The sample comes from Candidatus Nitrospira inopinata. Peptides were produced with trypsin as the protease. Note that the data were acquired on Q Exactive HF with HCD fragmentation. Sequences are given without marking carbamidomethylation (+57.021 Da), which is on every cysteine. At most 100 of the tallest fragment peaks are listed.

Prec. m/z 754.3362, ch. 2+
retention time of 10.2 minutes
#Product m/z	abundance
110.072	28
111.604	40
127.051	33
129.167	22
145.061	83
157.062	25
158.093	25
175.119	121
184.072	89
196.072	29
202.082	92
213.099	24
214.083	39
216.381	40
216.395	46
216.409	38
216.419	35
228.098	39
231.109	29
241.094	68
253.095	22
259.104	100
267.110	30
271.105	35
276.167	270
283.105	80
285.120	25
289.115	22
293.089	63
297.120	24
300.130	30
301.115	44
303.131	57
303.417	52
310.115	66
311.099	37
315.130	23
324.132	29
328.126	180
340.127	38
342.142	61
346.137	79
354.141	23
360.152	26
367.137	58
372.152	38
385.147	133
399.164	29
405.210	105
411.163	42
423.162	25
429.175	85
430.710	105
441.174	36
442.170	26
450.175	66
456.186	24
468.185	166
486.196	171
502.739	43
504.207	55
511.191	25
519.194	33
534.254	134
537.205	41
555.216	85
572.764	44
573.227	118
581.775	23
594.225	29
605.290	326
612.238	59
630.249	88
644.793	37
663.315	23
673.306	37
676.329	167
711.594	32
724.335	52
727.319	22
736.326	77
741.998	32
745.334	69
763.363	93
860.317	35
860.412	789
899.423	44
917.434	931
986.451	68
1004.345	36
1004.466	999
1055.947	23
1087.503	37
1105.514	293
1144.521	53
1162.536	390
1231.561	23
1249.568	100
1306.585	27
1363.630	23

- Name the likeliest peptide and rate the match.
  GSGGSGTSGPSAAEETR
Confidence: 99%

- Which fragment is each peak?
  175.119 [y1]; 276.167 [y2]; 405.210 [y3]; 534.254 [y4]; 605.290 [y5]; 676.329 [y6]; 763.363 [y7]; 860.412 [y8]; 430.710 [y8(2+)]; 917.434 [y9]; 1004.466 [y10]; 502.739 [y10(2+)]; 1105.514 [y11]; 1162.536 [y12]; 581.775 [y12(2+)]; 1249.568 [y13]; 1306.585 [y14]; 145.061 [b2]; 202.082 [b3]; 259.104 [b4]; 346.137 [b5]; 504.207 [b7]; 158.093 [y1-NH3]; 899.423 [y9-H2O]; 986.451 [y10-H2O]; 1087.503 [y11-H2O]; 1144.521 [y12-H2O]; 572.764 [y12-H2O(2+)]; 1231.561 [y13-H2O]; 644.793 [y14-H2O(2+)]; 673.306 [y15-H2O(2+)]; 127.051 [b2-H2O]; 184.072 [b3-H2O]; 241.094 [b4-H2O]; 328.126 [b5-H2O]; 385.147 [b6-H2O]; 486.196 [b7-H2O]; 573.227 [b8-H2O]; 630.249 [b9-H2O]; 231.109 [a4]; 745.334 [precursor-H2O(2+)]; 289.115 [internal SGGS]; 303.131 [internal GSGT]

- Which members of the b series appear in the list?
  b2, b3, b4, b5 and b7.

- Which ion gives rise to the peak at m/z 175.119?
  The m/z 175.119 peak is y1, meaning the last residue (R), charge 1+.